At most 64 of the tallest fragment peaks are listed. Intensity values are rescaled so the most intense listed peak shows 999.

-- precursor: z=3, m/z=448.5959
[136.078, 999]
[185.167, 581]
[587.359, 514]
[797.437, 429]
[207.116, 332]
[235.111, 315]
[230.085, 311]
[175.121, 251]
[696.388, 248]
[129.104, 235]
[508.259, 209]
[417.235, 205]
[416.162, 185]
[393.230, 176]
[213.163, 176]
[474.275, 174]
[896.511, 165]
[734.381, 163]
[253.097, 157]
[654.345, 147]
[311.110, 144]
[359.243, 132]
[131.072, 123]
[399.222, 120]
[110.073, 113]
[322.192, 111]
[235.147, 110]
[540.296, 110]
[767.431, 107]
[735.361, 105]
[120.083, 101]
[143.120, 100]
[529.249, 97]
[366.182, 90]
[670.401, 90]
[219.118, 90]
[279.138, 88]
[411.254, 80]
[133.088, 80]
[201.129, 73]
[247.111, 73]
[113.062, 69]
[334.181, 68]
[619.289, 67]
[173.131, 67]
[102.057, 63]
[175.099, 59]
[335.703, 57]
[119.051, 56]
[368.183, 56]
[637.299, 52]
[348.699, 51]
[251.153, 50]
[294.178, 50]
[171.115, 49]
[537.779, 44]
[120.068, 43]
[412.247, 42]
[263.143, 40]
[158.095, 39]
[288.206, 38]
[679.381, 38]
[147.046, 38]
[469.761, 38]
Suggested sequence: LVAYVTGVEHVR as its M+1 isotope
Posterior probability: 90%
Bond coverage: 7 of 11
Neutral mass: 1342.766 Da (M+1 peak)
Order not shown by the fragments: L1-V2, A3-Y4, G7-V8, H10-V11
Ion assignments: 102.057 = imm. E, 110.073 = imm. H, 136.078 = imm. Y, 158.095 = y1-NH3, 175.121 = y1, 185.167 = a2, 213.163 = b2, 334.181 = internal VAY, 348.699 = y6²⁺, 366.182 = internal VEH, 399.222 = y7²⁺, 411.254 = y3, 540.296 = y4, 696.388 = y6, 797.437 = y7, 896.511 = y8

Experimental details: The sample: material: bacterial cells; medium: meat simulation medium; time: exponential growth phase. Proteolysis was carried out with trypsin. Acquired on Q Exactive HF-X with HCD.